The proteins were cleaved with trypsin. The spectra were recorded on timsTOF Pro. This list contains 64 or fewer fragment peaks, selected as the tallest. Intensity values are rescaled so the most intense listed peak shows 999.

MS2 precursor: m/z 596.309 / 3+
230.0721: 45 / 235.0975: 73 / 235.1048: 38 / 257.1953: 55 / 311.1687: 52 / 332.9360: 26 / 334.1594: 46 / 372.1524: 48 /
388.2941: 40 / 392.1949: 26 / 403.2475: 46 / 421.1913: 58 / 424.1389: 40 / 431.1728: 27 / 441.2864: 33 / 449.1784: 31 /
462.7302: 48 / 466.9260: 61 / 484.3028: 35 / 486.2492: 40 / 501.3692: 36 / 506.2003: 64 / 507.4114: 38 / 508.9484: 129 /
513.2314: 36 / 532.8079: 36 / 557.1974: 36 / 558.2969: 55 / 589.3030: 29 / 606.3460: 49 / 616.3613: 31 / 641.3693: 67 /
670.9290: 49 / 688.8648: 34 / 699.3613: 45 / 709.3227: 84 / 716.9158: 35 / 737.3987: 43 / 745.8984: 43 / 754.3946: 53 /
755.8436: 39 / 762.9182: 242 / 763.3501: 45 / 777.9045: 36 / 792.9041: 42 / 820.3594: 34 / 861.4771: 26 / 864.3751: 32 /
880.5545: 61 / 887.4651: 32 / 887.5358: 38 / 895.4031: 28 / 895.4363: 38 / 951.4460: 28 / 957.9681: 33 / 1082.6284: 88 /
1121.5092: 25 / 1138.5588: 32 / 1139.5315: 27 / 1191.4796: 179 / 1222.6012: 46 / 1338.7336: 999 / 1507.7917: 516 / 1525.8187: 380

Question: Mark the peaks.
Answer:
388.2941 y3
501.3692 y4
880.5545 y7
484.3028 y8++
1082.6284 y9
641.3693 y11++
1338.7336 y12
762.9182 y13++
508.9484 y13+++
449.1784 b3
506.2003 b4
257.1953 y2-H2O
532.8079 y9-H2O++
1507.7917 y13-NH3
754.3946 y13-NH3++
431.1728 b3-H2O
235.1048 a2
421.1913 a3
372.1524 GAQD internal

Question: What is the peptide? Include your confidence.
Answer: DFWGAQDSHLEIIKK
Confidence: 0.99